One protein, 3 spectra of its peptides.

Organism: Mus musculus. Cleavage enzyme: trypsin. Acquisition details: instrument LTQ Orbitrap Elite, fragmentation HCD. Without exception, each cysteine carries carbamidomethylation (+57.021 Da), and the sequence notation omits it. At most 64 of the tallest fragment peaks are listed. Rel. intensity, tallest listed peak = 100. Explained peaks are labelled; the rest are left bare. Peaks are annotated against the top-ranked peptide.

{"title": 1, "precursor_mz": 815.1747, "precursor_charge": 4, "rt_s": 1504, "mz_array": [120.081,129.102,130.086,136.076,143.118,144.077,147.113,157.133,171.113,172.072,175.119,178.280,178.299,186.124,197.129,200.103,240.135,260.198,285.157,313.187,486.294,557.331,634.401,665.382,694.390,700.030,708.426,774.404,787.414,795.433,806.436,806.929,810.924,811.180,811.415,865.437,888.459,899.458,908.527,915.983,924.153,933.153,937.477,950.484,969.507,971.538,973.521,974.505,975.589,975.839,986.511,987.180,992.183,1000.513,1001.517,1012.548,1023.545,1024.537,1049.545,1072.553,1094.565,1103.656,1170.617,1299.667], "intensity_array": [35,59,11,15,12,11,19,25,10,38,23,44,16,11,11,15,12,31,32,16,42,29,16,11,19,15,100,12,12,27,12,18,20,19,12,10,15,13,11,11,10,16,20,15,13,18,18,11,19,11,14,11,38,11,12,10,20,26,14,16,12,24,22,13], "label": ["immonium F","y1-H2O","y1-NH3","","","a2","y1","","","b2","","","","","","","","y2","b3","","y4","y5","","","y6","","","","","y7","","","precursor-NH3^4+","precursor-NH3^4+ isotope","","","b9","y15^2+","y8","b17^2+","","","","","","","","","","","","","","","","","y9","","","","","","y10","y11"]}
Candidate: NGLGFGKVDITKETELQQEFDITHAPELK [high, 99%]

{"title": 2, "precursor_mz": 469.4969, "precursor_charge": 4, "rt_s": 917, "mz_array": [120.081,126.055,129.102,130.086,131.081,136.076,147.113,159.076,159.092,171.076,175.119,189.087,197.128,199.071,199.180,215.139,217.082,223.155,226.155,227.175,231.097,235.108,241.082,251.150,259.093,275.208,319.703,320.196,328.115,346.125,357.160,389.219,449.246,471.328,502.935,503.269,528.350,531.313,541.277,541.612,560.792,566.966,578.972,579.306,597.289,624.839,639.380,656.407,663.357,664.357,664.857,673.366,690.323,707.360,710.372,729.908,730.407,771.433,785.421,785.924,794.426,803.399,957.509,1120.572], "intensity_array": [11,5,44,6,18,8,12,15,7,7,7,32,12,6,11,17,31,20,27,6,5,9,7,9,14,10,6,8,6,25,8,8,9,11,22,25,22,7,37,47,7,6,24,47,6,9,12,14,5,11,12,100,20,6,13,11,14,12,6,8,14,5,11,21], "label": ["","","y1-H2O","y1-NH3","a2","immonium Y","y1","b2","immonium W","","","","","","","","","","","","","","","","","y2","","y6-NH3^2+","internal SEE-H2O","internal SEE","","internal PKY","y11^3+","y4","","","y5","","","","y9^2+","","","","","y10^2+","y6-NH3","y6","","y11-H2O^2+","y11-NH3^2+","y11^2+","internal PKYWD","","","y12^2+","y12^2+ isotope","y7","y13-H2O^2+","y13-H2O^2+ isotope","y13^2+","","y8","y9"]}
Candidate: ASEEIPKYWDQGPVKK [high, 99%]

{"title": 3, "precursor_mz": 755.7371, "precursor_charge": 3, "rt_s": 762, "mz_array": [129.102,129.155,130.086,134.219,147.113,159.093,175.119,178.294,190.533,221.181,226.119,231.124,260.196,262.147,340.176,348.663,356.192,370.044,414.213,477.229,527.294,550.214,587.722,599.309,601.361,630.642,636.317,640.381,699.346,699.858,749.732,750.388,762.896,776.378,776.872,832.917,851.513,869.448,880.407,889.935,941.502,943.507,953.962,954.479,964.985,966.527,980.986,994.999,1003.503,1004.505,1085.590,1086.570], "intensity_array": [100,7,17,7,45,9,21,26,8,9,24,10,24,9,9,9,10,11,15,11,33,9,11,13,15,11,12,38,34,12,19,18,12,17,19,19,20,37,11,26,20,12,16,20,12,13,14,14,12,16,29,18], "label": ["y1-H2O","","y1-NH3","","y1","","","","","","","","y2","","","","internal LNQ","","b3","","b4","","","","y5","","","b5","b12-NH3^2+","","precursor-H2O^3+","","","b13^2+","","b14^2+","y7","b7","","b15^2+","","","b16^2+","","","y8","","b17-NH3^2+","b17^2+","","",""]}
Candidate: RQELINDSTNKDHLNQVIK [high, 99%]

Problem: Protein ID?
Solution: Protein disulfide-isomerase-like protein of the testis (Pdilt, Q9DAN1).

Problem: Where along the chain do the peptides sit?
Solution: NGLGFGKVDITKETELQQEFDITHAPELK (91-119), RQELINDSTNKDHLNQVIK (230-248), ASEEIPKYWDQGPVKK (373-388).

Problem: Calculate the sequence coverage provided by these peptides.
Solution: Residue count: 64 covered of 588 total (11%).